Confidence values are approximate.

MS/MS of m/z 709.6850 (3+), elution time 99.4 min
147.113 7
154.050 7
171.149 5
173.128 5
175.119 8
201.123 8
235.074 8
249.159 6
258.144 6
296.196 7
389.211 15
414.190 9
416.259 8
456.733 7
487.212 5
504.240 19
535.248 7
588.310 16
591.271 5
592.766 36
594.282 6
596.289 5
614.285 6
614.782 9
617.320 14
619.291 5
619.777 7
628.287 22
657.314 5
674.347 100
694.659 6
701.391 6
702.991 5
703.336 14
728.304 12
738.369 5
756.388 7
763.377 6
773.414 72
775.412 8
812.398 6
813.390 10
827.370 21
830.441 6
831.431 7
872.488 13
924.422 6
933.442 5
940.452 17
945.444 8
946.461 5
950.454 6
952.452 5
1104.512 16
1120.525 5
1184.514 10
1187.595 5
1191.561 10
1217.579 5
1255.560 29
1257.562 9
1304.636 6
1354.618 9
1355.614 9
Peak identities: 147.113 y1, 235.074 b2, 258.144 y2-NH3, 389.211 y3, 414.190 b7²⁺, 487.212 y4-NH3, 504.240 y4, 535.248 b9²⁺, 592.766 b10²⁺, 617.320 y5, 619.777 b11-NH3²⁺, 628.287 b11²⁺, 657.314 y6-NH3, 674.347 y6, 728.304 b6, 756.388 y7-NH3, 763.377 b7-CH4SO, 773.414 y7, 812.398 b15²⁺, 827.370 b7, 872.488 y8, 940.452 b8, 1120.525 b10-CH4SO, 1184.514 b10, 1187.595 y11, 1191.561 b11-CH4SO, 1255.560 b11, 1354.618 b12, 1355.614 b12+i
Sequence: SM[Oxidation]QDLHVIEDAVVGIDNQK, secure
Molecular formula: C89H147N25O33S
Theoretical neutral mass: 2126.0314 Da
Matched intensity: 66%
Bond coverage: 13 of 18
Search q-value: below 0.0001
Observed mass: 2126.033 Da

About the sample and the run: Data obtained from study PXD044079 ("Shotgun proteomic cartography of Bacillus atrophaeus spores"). The sample comes from Bacillus atrophaeus ATCC 9372. The sample: strain: ATCC 9372; material: spores; extract: SDS-PAGE single band, trypsin digest. Protease: trypsin. Acquisition was done on Q Exactive HF.